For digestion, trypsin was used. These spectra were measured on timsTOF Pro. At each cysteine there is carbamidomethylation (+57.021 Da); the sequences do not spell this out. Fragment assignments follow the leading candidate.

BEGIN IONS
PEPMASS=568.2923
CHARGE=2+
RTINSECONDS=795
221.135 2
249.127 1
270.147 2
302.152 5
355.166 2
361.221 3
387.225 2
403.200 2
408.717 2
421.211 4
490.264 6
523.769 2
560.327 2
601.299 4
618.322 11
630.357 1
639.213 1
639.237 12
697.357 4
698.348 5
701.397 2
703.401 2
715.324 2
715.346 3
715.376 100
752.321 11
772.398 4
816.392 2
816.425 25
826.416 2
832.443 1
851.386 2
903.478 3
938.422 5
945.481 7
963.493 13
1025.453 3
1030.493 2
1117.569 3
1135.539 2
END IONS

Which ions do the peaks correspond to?
302.152,b3-H2O
361.221,y3
403.200,b4-H2O
408.717,y7++
421.211,b4
490.264,y4
523.769,y9-H2O++
601.299,y5-NH3
618.322,y5
698.348,y6-NH3
715.376,y6
816.425,y7
945.481,y8-H2O
963.493,y8

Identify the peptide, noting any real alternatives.
ATFTPQEVSR (near certain, 99%)